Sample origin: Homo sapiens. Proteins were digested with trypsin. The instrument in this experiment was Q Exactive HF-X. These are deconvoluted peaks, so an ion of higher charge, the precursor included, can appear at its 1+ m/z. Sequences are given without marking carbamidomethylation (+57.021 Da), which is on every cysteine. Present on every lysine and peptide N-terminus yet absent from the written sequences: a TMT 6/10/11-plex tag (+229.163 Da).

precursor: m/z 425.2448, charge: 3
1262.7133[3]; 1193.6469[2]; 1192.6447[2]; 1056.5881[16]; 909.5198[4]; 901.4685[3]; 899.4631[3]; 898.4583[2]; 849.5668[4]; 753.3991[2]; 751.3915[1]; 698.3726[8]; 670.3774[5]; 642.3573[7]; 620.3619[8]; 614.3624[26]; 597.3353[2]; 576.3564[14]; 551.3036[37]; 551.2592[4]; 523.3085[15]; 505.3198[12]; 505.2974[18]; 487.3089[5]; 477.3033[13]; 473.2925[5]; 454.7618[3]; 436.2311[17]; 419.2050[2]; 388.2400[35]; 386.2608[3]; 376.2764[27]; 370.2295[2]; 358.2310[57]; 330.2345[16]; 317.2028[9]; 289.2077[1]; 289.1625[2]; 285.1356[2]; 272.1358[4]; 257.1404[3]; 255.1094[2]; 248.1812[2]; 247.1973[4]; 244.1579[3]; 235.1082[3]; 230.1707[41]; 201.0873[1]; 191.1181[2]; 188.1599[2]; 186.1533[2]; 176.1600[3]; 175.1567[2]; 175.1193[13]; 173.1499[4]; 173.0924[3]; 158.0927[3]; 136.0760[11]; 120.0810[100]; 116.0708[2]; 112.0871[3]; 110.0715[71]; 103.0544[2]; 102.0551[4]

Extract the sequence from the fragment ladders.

The precursor sits at m/z 425.2448 with charge 3+, so the neutral mass is 1272.713 Da.

y ions: C-terminus first, starting mass water plus a proton (19.018):
y1 376.2764: +357.2586 = K(+229.16)
y2 505.3198: +129.0434 = E
y3 576.3564: +71.0366 = A
Gap from the last y ion to MH+: 697.36 = residues not identified by this step

Beginning at a proton (1.007), read the b ions from the N-terminus:
b1 317.2028: +316.1955 = S with the terminal +229.16
b2 388.2400: +71.0372 = A
b3 551.3036: +163.0636 = Y
b4 698.3726: +147.0690 = F
b6 898.4583: +200.0857 = maybe A + E; order not shown
Difference between MH+ less water and the last b ion: 357.25 = K(+229.16)

With a calculated mass of 1272.712 Da, SAYFAEK is the matched peptide.

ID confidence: 99%
Peak identities: 120.0810 = F immonium; 230.1707 = tag ion; 551.3036 = b3; 388.2400 = b2; 376.2764 = y1; 523.3085 = a3; 576.3564 = y3; 505.3198 = y2; 136.0760 = Y immonium; 317.2028 = b1; 698.3726 = b4; 487.3089 = y2-H2O; 670.3774 = a4; 102.0551 = E immonium; 173.0924 = internal AE-CO; 235.1082 = internal AY; 244.1579 = y2-H2O(2+); 370.2295 = b2-H2O; 898.4583 = b6; 289.2077 = a1; 751.3915 = b5-H2O; 201.0873 = internal AE